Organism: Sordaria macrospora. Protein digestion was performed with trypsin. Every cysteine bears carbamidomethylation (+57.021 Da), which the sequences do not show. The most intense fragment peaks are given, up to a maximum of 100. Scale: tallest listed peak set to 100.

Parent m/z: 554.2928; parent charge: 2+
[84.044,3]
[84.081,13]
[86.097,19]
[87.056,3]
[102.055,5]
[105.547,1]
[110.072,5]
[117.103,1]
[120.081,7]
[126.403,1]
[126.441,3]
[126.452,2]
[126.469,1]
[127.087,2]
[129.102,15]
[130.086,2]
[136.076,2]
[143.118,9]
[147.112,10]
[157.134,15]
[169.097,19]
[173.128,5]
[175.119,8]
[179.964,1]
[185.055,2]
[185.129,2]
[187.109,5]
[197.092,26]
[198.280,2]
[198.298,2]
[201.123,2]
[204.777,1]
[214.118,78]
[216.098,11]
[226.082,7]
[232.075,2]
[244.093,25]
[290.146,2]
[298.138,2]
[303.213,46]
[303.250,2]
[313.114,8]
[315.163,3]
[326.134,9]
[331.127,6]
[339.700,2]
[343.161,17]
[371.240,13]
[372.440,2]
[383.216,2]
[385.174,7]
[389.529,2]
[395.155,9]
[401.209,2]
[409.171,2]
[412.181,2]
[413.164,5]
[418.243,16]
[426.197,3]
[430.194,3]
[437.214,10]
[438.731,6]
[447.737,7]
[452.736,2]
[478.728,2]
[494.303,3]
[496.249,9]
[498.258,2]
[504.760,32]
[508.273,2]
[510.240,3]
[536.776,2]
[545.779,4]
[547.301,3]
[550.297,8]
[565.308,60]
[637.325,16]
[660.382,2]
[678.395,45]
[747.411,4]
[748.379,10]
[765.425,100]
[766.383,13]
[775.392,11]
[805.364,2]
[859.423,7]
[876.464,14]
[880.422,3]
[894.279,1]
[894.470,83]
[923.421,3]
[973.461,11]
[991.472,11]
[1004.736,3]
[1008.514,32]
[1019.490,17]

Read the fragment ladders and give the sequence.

The precursor ion (m/z 554.2928, charge 2+) has a neutral mass of 1106.571 Da.

For the y series, read from the C-terminus and start from water plus a proton (19.018):
y1 147.112: +128.094 = K
y2 303.213: +156.101 = R
y3 418.243: +115.030 = D
y4 565.308: +147.065 = F
y5 678.395: +113.087 = L/I
y6 765.425: +87.030 = S
y7 894.470: +129.045 = E
y8 1008.514: +114.044 = N
Last y ion to whole peptide (MH+): 99.06 = V

b ladder, starting at 1.007 for a proton, read from the N-terminus:
b2 214.118: +213.111 = maybe G + R, or N + V; order not shown
b3 343.161: +129.043 = E
b4 430.194: +87.033 = S
b ion 805.364: +375.170 = unidentified residues
The gap from the last b ion to the whole peptide (MH+, less water) is 284.20, which corresponds to maybe K + R; order not shown

Calculated mass 1106.572 Da; matched peptide VNESLFDRK. The mass differences alone cannot distinguish L from I.

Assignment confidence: 99%
Peaks accounted for: y6 at 765.425, y7 at 894.470, b2 at 214.118, y4 at 565.308, y2 at 303.213, y5 at 678.395, y8 at 1008.514, y8++ at 504.760, b2-NH3 at 197.092, int. NE at 244.093, Imm-L/I at 86.097, b3 at 343.161, y3 at 418.243, y1-H2O at 129.102, y7-H2O at 876.464, Imm-K-NH3 at 84.081, y8-NH3 at 991.472, int. NE-CO at 216.098, y1 at 147.112, b3-NH3 at 326.134, y8-NH3++ at 496.249, int. NES-H2O at 313.114, int. NE-H2O at 226.082, y7++ at 447.737, Imm-F at 120.081, y7-H2O++ at 438.731, int. NES at 331.127, Imm-E at 102.055, int. SL-CO at 173.128, b4-NH3 at 413.164, y6-H2O at 747.411, prec-NH3++ at 545.779, y4-H2O at 547.301, Imm-N at 87.056, a3 at 315.163, b4 at 430.194, Imm-E-H2O at 84.044, int. SL at 201.123, b4-H2O at 412.181, b7 at 805.364, y5-H2O at 660.382, y5++ at 339.700, y1-NH3 at 130.086, y6++ at 383.216, y3-NH3 at 401.209